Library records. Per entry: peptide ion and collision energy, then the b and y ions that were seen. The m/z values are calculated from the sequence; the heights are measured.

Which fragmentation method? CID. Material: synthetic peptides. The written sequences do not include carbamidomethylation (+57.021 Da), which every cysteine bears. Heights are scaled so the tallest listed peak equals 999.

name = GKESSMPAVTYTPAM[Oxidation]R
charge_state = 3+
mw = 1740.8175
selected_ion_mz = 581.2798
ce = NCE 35
175.119 : 7 (y1)
186.124 : 33 (b2)
197.099 : 2 (y3(2+))
245.626 : 108 (y4(2+))
296.150 : 127 (y5(2+))
315.166 : 14 (b3)
322.154 : 13 (y2)
359.165 : 13 (b7(2+))
377.681 : 126 (y6(2+))
393.191 : 26 (y3)
394.684 : 17 (b8(2+))
402.198 : 10 (b4)
428.205 : 353 (y7(2+))
444.218 : 302 (b9(2+))
477.739 : 119 (y8(2+))
489.230 : 35 (b5)
490.244 : 999 (y4)
494.742 : 511 (b10(2+))
513.258 : 6 (y9(2+))
561.784 : 156 (y10(2+))
591.292 : 850 (y5)
620.271 : 191 (b6)
626.798 : 534 (b12(2+))
627.305 : 343 (y11(2+))
670.820 : 1 (y12(2+))
675.324 : 14 (b13(2+))
710.842 : 27 (b14(2+))
714.336 : 19 (y13(2+))
717.324 : 22 (b7)
754.355 : 433 (y6)
778.858 : 27 (y14(2+))
784.360 : 41 (b15(2+))
788.361 : 131 (b8)
855.403 : 258 (y7)
887.429 : 318 (b9)
954.471 : 17 (y8)
988.477 : 125 (b10)
1025.508 : 6 (y9)
1151.540 : 43 (b11)
1252.588 : 43 (b12)
1253.602 : 29 (y11)

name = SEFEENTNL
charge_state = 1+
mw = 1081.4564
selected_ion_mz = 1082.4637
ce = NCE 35
347.193 : 13 (y3)
364.150 : 20 (b3)
461.235 : 123 (y4)
493.193 : 49 (b4)
590.278 : 150 (y5)
622.235 : 215 (b5)
719.321 : 309 (y6)
736.278 : 370 (b6)
837.326 : 999 (b7)
866.389 : 392 (y7)
951.369 : 647 (b8)
995.432 : 3 (y8)

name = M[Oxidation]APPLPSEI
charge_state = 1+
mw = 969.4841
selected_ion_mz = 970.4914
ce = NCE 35
316.133 : 1 (b3)
348.177 : 1 (y3)
413.185 : 4 (b4)
445.229 : 43 (y4)
526.269 : 196 (b5)
558.313 : 2 (y5)
623.322 : 5 (b6)
655.366 : 13 (y6)
710.354 : 11 (b7)
752.419 : 999 (y7)
823.456 : 4 (y8)
839.397 : 81 (b8)

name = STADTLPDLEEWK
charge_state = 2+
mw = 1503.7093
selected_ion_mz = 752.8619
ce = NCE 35
260.124 : 1 (b3)
333.192 : 21 (y2)
375.151 : 35 (b4)
410.198 : 1 (y6(2+))
462.235 : 22 (y3)
476.199 : 45 (b5)
565.790 : 3 (y9(2+))
589.283 : 246 (b6)
591.277 : 40 (y4)
623.304 : 6 (y10(2+))
658.822 : 28 (y11(2+))
686.336 : 7 (b7)
704.361 : 20 (y5)
709.346 : 7 (y12(2+))
801.362 : 5 (b8)
819.388 : 11 (y6)
914.447 : 26 (b9)
916.441 : 999 (y7)
1029.525 : 131 (y8)
1043.489 : 21 (b10)
1130.573 : 72 (y9)
1172.532 : 26 (b11)
1245.600 : 38 (y10)
1316.637 : 18 (y11)
1358.611 : 23 (b12)

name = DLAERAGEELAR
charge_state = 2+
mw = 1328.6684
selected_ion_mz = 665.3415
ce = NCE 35
229.118 : 24 (b2)
246.156 : 7 (y2)
300.155 : 9 (b3)
357.182 : 2 (b7(2+))
359.240 : 69 (y3)
421.704 : 3 (b8(2+))
429.198 : 7 (b4)
451.246 : 135 (y8(2+))
486.225 : 4 (b9(2+))
488.283 : 103 (y4)
515.767 : 13 (y9(2+))
542.767 : 29 (b10(2+))
551.286 : 48 (y10(2+))
578.286 : 5 (b11(2+))
585.299 : 37 (b5)
607.828 : 999 (y11(2+))
617.325 : 10 (y5)
656.336 : 290 (b6)
674.347 : 58 (y6)
713.358 : 8 (b7)
745.384 : 113 (y7)
842.400 : 90 (b8)
901.485 : 1 (y8)
971.443 : 107 (b9)
1030.528 : 1 (y9)
1084.527 : 65 (b10)
1101.565 : 6 (y10)
1155.564 : 71 (b11)

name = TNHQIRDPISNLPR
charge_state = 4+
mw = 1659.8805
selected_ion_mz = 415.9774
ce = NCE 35
136.589 : 11 (y2(2+))
175.119 : 28 (y1)
177.082 : 3 (b3(2+))
193.132 : 9 (y3(2+))
216.098 : 25 (b2)
241.111 : 9 (b4(2+))
250.153 : 45 (y4(2+))
272.172 : 373 (y2)
289.147 : 9 (b7(3+))
293.669 : 238 (y5(2+))
297.653 : 9 (b5(2+))
321.498 : 35 (b8(3+))
350.211 : 999 (y6(2+))
353.157 : 5 (b3)
356.537 : 10 (y9(3+))
359.193 : 197 (b9(3+))
375.704 : 19 (b6(2+))
385.256 : 140 (y3)
388.204 : 177 (b10(3+))
394.231 : 73 (y10(3+))
426.218 : 20 (b11(3+))
433.217 : 80 (b7(2+))
456.251 : 4 (y8(2+))
463.913 : 144 (b12(3+))
481.215 : 18 (b4)
481.744 : 302 (b8(2+))
496.264 : 8 (b13(3+))
499.299 : 193 (y4)
534.301 : 5 (y9(2+))
538.286 : 547 (b9(2+))
581.802 : 111 (b10(2+))
586.331 : 263 (y5)
594.299 : 14 (b5)
638.823 : 416 (b11(2+))
695.365 : 24 (b12(2+))
699.415 : 6 (y6)
723.402 : 1 (y12(2+))
750.401 : 1 (b6)
865.427 : 2 (b7)